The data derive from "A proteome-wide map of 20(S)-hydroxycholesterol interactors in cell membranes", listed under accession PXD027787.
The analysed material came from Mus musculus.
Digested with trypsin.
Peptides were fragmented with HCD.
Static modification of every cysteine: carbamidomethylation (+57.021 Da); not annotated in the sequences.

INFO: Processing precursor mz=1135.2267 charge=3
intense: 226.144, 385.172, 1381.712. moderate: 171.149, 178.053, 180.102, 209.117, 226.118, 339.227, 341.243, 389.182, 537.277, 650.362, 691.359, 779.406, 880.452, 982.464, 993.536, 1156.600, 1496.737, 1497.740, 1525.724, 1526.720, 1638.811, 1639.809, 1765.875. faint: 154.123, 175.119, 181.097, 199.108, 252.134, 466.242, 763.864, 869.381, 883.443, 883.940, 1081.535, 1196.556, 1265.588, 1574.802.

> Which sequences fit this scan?
LM[+15.9949]QDDLHIVDSLELPTADPQYLTELAQYR
Match confidence: secure, 99%

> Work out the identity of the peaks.
175.119,y1
181.097,PT-H2O internal
199.108,PT internal
226.118,PQ internal
385.172,PTAD internal
389.182,b3
466.242,y3
537.277,y4
650.362,y5
691.359,y11²⁺
779.406,y6
869.381,b7
880.452,y7
883.443,y15²⁺
883.940,y15²⁺ M+1
982.464,b8
993.536,y8
1081.535,b9
1156.600,y9
1196.556,b10
1265.588,b11-H2O
1381.712,y11
1496.737,y12
1497.740,y12 M+1
1525.724,b13
1526.720,b13 M+1
1574.802,b14-CH4SO
1638.811,b14
1639.809,b14 M+1
1765.875,y15

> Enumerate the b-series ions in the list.
b3, b7, b8, b9, b10, b13 and b14.

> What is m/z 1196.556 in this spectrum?
The annotation at m/z 1196.556 is b10, which stands for the first 10 residues (LMQDDLHIVD), charge 1+.

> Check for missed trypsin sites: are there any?
Missed sites: 0.

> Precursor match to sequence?
Against the calculated m/z of 1135.2291, the error is -2.1 ppm.